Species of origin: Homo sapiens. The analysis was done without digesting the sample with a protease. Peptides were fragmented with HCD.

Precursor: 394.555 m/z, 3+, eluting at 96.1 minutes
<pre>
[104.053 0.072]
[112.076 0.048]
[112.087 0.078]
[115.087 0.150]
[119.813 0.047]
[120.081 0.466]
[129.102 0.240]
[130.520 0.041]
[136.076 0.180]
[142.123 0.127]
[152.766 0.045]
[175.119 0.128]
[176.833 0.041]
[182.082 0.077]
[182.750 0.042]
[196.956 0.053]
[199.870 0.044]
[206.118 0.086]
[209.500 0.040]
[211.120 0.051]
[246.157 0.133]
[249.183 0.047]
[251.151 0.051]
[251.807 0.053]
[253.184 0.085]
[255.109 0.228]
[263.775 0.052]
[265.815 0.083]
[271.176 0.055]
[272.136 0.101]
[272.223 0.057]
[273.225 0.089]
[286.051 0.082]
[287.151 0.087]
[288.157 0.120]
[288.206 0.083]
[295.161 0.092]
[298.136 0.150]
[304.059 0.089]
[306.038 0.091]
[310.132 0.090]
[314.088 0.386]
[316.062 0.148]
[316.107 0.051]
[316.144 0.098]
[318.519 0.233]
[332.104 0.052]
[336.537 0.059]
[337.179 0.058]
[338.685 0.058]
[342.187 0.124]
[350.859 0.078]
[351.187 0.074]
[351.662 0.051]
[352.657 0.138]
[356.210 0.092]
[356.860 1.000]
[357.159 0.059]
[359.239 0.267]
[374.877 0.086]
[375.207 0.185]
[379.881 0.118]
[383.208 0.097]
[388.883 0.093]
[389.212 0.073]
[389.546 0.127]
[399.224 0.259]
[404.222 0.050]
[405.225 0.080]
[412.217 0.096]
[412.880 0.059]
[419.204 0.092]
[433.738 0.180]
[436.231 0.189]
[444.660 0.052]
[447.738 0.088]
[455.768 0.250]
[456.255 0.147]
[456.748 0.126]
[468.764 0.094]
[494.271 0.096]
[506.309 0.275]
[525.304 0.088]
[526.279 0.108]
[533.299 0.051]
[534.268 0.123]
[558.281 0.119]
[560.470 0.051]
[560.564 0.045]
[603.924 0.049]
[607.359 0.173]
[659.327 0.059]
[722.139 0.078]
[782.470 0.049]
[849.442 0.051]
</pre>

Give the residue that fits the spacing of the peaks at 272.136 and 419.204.
With a residue mass of 147.068, phenylalanine (F) matches the gap of 147.068.

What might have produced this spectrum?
{"DRFRTFARL": "99%"}

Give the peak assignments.
  120.081 Imm-F
  506.309 y4
  359.239 y3
  455.768 y7++
  255.109 b2-NH3
  607.359 y5
  288.157 b4++
  558.281 b4-NH3
  272.136 b2
  412.217 b6++
  388.883 p-NH3+++
  419.204 b3
  447.738 b7++
  525.304 y8-NH3++
  288.206 y2
  405.225 int. FRT
  112.087 Imm-R-NH3
  659.327 b5-NH3
  338.685 b5++
  271.176 y2-NH3

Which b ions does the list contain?
b2, b3, b4, b5, b6 and b7.